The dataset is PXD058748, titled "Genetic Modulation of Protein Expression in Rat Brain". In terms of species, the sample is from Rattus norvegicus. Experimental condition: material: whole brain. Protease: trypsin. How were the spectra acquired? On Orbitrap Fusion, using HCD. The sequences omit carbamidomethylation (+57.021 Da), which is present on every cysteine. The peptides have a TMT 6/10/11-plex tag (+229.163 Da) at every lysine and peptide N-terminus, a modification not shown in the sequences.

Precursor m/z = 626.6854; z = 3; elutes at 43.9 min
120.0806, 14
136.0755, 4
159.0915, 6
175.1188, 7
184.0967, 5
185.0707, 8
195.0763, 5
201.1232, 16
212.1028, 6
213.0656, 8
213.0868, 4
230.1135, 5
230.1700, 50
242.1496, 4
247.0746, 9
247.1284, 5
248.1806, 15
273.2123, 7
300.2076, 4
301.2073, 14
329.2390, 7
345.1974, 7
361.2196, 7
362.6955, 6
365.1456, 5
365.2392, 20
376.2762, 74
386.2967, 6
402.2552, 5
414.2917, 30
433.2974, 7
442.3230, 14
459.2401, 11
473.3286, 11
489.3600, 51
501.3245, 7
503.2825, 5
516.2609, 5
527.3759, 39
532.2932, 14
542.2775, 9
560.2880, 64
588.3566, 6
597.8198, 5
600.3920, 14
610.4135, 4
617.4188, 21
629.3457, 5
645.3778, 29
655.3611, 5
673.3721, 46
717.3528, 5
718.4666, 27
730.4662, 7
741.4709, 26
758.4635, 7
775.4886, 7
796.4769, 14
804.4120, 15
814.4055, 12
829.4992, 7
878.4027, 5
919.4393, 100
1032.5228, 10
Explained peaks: y1 376.2762 | y2 489.3600 | y3 617.4188 | y4 718.4666 | b1 345.1974 | b2 459.2401 | b3 560.2880 | b4 673.3721 | b5 804.4120 | b6 919.4393 | b7 1032.5228 | y3-NH3 600.3920 | y5-NH3 829.4992 | b3-H2O 542.2775 | b4-H2O 655.3611 | a3 532.2932 | a4 645.3778 | int(QT-H2O) 212.1028 | int(QT) 230.1135 | int(LQ) 242.1496 | int(MD) 247.0746 | cleaved tag 230.1700
Call: DNTIMDLQTQLK (confidence 0.99)
Modifications: only the fixed ones
Monoisotopic mass: 1877.0334 Da
Explained intensity: 59%
Bonds covered: 11 of 11
Species: Rattus norvegicus